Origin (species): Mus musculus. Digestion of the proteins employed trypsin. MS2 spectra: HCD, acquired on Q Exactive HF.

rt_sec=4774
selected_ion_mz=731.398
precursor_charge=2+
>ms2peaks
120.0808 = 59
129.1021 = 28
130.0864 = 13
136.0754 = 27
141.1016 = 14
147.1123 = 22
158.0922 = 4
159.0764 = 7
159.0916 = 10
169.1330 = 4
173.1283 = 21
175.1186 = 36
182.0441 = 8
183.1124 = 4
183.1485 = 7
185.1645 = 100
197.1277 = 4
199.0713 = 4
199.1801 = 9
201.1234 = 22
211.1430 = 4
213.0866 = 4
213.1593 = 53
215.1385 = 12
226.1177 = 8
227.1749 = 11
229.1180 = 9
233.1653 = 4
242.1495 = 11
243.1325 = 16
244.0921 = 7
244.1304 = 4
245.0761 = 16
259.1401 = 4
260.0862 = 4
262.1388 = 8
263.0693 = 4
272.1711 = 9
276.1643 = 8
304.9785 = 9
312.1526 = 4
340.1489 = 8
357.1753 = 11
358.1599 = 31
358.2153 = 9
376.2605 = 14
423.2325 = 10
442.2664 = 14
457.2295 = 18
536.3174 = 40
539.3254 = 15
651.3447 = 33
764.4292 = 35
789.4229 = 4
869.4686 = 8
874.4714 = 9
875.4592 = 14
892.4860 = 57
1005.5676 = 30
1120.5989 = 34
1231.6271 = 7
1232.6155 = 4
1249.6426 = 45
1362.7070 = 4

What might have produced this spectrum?
VLEDIQLN[+0.9840]LFTR
Chance of being right: 0.99

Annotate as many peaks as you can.
175.1186 y1, 276.1643 y2, 423.2325 y3, 536.3174 y4, 651.3447 y5, 764.4292 y6, 892.4860 y7, 1005.5676 y8, 1120.5989 y9, 1249.6426 y10, 213.1593 b2, 457.2295 b4, 158.0922 y1-NH3, 259.1401 y2-NH3, 874.4714 y7-H2O, 875.4592 y7-NH3, 1231.6271 y10-H2O, 1232.6155 y10-NH3, 185.1645 a2, 201.1234 DI-CO internal, 215.1385 LE-CO internal, 229.1180 DI internal, 242.1495 IQ internal, 243.1325 LE internal, 245.0761 ED internal, 340.1489 LED-H2O internal, 357.1753 DIQ internal, 358.1599 LED internal, 120.0808 immonium F

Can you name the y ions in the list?
y1, y2, y3, y4, y5, y6, y7, y8, y9 and y10.

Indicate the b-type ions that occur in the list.
b2 and b4.

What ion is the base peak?
At m/z 185.1645: a2, corresponding to the first 2 residues (VL), charge 1+, minus CO.

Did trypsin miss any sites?
There are none.